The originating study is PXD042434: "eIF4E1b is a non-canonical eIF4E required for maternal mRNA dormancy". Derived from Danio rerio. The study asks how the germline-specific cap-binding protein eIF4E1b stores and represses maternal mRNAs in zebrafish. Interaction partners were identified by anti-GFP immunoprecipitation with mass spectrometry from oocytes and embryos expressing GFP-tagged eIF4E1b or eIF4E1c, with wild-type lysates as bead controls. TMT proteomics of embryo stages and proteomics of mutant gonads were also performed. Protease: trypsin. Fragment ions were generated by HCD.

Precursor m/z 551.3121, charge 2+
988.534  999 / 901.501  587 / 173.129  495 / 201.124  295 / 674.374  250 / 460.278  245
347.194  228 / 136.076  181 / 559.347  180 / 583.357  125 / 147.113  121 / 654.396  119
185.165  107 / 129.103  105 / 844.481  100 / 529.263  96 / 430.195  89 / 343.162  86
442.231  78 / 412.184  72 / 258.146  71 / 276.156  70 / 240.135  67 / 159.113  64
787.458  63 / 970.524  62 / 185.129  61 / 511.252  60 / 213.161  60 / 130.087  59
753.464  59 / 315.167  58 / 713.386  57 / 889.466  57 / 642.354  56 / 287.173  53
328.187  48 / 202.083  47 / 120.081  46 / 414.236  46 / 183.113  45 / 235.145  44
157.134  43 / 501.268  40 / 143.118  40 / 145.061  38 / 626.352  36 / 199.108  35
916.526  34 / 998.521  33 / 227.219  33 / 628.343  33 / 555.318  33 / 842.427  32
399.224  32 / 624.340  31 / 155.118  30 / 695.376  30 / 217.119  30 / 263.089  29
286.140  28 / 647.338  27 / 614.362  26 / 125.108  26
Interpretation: ISGGLDVLAEK (99%)
PTMs: none; Formula: C48H84N12O17; Theoretical neutral mass: 1100.6077 Da; Share of listed intensity explained: 73%; Bonds covered: 10 of 10; Protein's organism: Danio rerio; Precursor neutral mass: 1100.610 Da; Residues the ladder does not order: none
Peaks accounted for: {"988.534": "y10", "901.501": "y9", "173.129": "a2", "201.124": "b2", "674.374": "y6", "460.278": "y4", "347.194": "y3", "559.347": "y5", "147.113": "y1", "185.165": "int VL-28", "129.103": "y1-18", "844.481": "y8", "343.162": "int GGLD", "258.146": "b3", "276.156": "y2", "240.135": "b3-18", "787.458": "y7", "970.524": "y10-18", "185.129": "int LA", "213.161": "int VL", "130.087": "y1-17", "315.167": "b4", "642.354": "b7", "287.173": "a4", "328.187": "int LDV", "202.083": "int SGG", "183.113": "b2-18", "157.134": "int LA-28", "145.061": "int SG", "399.224": "int DVLA", "624.340": "b7-18", "286.140": "int GLD"}